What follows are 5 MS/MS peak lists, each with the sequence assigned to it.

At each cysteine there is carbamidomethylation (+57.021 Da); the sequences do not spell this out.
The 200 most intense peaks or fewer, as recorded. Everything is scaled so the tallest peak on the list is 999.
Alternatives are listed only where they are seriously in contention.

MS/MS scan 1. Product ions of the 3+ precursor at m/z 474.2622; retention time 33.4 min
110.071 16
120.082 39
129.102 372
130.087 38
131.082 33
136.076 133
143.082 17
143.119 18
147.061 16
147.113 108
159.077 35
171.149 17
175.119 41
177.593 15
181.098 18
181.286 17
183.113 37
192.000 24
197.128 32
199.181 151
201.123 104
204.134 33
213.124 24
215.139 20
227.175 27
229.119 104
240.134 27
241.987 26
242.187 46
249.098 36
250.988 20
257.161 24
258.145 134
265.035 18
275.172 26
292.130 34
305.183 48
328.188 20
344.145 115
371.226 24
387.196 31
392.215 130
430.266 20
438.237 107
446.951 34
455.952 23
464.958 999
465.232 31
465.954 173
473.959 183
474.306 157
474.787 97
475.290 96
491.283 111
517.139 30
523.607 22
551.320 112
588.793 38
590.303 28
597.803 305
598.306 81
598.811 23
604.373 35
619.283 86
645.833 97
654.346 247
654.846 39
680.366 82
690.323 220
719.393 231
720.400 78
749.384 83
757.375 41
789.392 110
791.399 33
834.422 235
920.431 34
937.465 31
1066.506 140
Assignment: ILKEEQELYQK
How sure: highly likely
Chemical formula: C64H105N15O21; Neutral mass: 1419.765 Da
Peak labels:
- 129.10: y1-H2O
- 597.80: y9(2+)
- 654.35: y10(2+)
- 199.18: a2
- 1066.51: y8
- 258.15: y2-NH3
- 136.08: imm(Y)
- 551.32: y4
- 147.11: y1
- 438.24: y3
- 645.83: y10-NH3(2+)
- 680.37: y5
- 598.31: y9(2+) iso1
- 654.85: y10(2+) iso1
- 130.09: y1-NH3
- 588.79: y9-H2O(2+)
- 920.43: y7-NH3
- 791.40: y6-NH3
- 937.47: y7
- 227.18: b2
- 275.17: y2
- 257.16: y2-H2O
- 371.23: LKE internal
- 598.81: y9(2+) iso2

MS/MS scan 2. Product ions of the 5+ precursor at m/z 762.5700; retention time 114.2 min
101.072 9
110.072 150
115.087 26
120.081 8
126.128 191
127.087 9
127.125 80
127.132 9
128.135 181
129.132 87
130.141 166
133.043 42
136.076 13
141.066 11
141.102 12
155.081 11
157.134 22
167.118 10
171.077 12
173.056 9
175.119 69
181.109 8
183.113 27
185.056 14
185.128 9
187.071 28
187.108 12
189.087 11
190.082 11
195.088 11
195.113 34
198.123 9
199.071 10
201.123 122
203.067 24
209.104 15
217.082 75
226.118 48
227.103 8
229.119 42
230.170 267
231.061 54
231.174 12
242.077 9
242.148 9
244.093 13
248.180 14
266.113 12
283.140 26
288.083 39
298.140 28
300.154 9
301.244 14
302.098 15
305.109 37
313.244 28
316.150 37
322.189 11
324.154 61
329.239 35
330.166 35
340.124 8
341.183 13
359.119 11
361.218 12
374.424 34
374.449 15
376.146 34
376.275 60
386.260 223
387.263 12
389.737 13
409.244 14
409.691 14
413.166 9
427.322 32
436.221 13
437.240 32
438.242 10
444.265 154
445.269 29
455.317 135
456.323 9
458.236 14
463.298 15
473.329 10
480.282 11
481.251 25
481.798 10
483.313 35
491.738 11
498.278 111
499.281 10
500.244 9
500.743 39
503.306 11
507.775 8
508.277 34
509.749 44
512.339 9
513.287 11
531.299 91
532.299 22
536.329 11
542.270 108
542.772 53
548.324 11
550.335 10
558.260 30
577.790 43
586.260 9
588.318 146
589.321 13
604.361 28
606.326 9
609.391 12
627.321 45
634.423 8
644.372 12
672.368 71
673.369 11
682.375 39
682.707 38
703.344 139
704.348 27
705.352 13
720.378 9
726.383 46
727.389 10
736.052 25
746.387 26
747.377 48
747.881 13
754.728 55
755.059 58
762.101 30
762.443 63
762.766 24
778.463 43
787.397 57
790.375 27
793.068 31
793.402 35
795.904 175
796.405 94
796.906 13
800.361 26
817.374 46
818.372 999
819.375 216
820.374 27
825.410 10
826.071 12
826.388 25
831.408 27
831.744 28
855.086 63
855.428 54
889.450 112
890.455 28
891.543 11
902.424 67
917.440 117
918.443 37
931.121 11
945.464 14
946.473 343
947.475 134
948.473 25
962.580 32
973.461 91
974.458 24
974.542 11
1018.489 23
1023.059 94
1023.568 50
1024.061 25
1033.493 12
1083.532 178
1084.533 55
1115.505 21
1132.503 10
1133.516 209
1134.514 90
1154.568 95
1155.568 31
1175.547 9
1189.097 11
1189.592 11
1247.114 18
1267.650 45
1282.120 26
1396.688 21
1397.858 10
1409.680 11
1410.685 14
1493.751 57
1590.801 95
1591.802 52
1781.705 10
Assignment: QLFAVDSGNDVTDIADDGCPKPPEIAHGYVEHSVR
How sure: highly likely
Chemical formula: C164H250N46O57S; Neutral mass: 3807.814 Da
Peak labels:
- 946.47: y8
- 1083.53: y9
- 795.90: y14(2+)
- 110.07: imm(H)
- 947.48: y8 iso1
- 889.45: y7
- 498.28: y4
- 542.27: y9(2+)
- 1590.80: y14
- 1154.57: y10
- 796.41: y14(2+) iso1
- 175.12: y1
- 324.15: PPE internal
- 787.40: y14-NH3(2+)
- 1493.75: y13
- 1084.53: y9 iso1
- 542.77: y9(2+) iso1
- 1591.80: y14 iso1
- 747.38: y13(2+)
- 726.38: y6
- 1267.65: y11
- 627.32: y5
- 577.79: y10(2+)
- 133.04: imm(C(cam))
- 288.08: DDG internal
- 316.15: DVT internal
- 330.17: TDI internal
- 508.28: PPEIA internal
- 437.24: PPEI internal
- 1155.57: y10 iso1
- 890.46: y7 iso1
- 298.14: DVT-H2O internal
- 948.47: y8 iso2
- 481.25: y4-NH3
- 1396.69: y12
- 302.10: ADD internal
- 747.88: y13(2+) iso1
- 796.91: y14(2+) iso2
- 136.08: imm(Y)
- 436.22: y7-H2O(2+)
- 361.22: y3
- 359.12: ADDG internal
- 322.19: IAH internal
- 499.28: y4 iso1
- 727.39: y6 iso1
- 438.24: PPEI internal iso1
- 300.15: DIA internal
- 242.15: b2
- 101.07: a1
- 120.08: imm(F)

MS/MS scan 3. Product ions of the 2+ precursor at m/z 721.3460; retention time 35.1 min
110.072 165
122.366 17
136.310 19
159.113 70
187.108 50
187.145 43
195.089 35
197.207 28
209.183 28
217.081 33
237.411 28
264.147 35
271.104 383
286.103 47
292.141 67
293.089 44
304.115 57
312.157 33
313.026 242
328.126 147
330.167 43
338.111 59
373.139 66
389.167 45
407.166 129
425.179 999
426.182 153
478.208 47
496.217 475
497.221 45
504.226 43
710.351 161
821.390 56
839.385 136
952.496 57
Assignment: VSSDTLETIAPGHD
How sure: almost certain
Chemical formula: C60H96N16O25; Neutral mass: 1440.677 Da
Peak labels:
- 425.18: y4
- 496.22: y5
- 271.10: y2
- 110.07: imm(H)
- 710.35: y7
- 426.18: y4 iso1
- 328.13: y3
- 839.39: y8
- 407.17: y4-H2O
- 159.11: a2
- 292.14: PGH internal
- 304.12: SDT internal
- 187.11: b2
- 286.10: SDT-H2O internal
- 478.21: y5-H2O
- 389.17: b4
- 497.22: y5 iso1
- 330.17: DTL internal
- 195.09: GH internal
- 312.16: DTL-H2O internal
- 217.08: DT internal

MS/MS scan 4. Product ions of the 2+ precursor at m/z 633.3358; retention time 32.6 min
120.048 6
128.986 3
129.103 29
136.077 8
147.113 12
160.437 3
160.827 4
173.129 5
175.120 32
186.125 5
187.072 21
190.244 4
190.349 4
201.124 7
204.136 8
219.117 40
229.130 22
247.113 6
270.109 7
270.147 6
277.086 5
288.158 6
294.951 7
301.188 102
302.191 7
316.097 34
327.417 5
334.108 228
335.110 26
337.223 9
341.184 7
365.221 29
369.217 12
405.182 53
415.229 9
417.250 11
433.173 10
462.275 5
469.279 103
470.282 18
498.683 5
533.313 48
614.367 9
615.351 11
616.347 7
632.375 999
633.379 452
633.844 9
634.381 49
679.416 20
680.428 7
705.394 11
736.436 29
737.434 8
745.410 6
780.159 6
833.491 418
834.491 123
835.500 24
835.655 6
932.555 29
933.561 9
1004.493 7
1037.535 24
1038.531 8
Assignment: GEM[+15.9949]VPGPLPAPGK
How sure: almost certain
Chemical formula: C56H92N14O17S; Neutral mass: 1264.657 Da
Peak labels:
- 833.49: y9
- 334.11: b3
- 834.49: y9 iso1
- 469.28: y5
- 301.19: y3
- 405.18: a4
- 533.31: PGPLPA internal
- 219.12: M[+15.9949]V-CO internal
- 316.10: b3-H2O
- 736.44: y8
- 365.22: PGPL internal
- 932.56: y10
- 129.10: y1-H2O
- 335.11: b3 iso1
- 835.50: y9 iso2
- 187.07: b2
- 679.42: y7
- 470.28: y5 iso1
- 147.11: y1
- 417.25: y9(2+)
- 433.17: b4
- 933.56: y10 iso1
- 737.43: y8 iso1
- 204.14: y2
- 302.19: y3 iso1
- 270.11: b3-CH4SO
- 247.11: M[+15.9949]V internal
- 462.28: PGPLP internal
- 277.09: EM[+15.9949] internal
- 186.13: y2-H2O

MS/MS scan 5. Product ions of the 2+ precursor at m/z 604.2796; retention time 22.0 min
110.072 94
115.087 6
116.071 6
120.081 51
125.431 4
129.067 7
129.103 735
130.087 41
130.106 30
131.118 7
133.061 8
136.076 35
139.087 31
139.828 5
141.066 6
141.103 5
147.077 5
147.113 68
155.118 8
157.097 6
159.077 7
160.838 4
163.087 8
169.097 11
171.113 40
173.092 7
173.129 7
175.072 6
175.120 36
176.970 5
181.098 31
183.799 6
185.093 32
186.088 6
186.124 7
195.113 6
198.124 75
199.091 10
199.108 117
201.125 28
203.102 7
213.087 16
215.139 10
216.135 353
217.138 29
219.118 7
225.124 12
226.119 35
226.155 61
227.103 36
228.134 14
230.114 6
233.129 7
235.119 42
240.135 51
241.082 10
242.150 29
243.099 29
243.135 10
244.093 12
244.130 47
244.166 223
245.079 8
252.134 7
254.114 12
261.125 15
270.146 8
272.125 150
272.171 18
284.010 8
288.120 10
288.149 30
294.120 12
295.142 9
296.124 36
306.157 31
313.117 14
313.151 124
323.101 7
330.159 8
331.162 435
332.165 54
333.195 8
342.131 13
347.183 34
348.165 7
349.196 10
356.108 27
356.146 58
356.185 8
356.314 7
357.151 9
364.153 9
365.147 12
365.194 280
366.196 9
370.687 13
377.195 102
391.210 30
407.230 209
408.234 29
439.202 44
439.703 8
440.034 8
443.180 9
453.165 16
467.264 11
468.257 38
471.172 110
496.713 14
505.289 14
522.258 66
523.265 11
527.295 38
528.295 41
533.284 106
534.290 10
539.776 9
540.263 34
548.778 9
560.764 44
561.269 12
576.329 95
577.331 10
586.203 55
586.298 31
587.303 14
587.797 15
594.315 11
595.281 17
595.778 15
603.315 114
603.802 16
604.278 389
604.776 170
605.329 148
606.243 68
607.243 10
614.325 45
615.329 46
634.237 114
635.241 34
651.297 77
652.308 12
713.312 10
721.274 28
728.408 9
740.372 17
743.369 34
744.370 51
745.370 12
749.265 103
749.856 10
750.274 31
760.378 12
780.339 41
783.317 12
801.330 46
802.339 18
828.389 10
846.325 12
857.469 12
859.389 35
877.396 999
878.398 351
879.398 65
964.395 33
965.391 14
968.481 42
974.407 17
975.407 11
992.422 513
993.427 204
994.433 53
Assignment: SKDPEEDYPK
How sure: almost certain
Chemical formula: C52H78N12O21; Neutral mass: 1206.545 Da
Peak labels:
- 877.40: y7
- 129.10: y1-H2O
- 992.42: y8
- 331.16: b3
- 604.28: precursor(2+)
- 216.14: b2
- 878.40: y7 iso1
- 244.17: y2
- 407.23: y3
- 993.43: y8 iso1
- 604.78: precursor(2+) iso1
- 313.15: b3-H2O
- 199.11: b2-NH3
- 634.24: PEEDY internal
- 471.17: DPEE internal
- 651.30: y5
- 198.12: b2-H2O
- 147.11: y1
- 522.26: y4
- 879.40: y7 iso2
- 226.16: y2-H2O
- 356.15: PEE internal
- 332.17: b3 iso1
- 994.43: y8 iso2
- 244.13: KD internal
- 801.33: b7
- 439.20: y7(2+)
- 560.76: y9(2+)
- 780.34: y6
- 130.09: y1-NH3
- 227.10: PE internal
- 136.08: imm(Y)
- 859.39: y7-H2O
- 635.24: PEEDY internal iso1
- 964.40: b8
- 185.09: DP-CO internal
- 130.11: y1-H2O iso1
- 408.23: y3 iso1
- 217.14: b2 iso1
- 802.34: b7 iso1
- 974.41: y8-H2O
- 213.09: DP internal
- 261.13: YP internal
- 965.39: b8 iso1
- 496.71: y8(2+)
- 342.13: DPE internal
- 783.32: b7-H2O
- 561.27: y9(2+) iso1
- 523.27: y4 iso1
- 975.41: y8-H2O iso1
- 357.15: PEE internal iso1
- 245.08: ED internal
- 439.70: y7(2+) iso1
- 233.13: YP-CO internal

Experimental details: organism=Homo sapiens. Fragmentation type: HCD.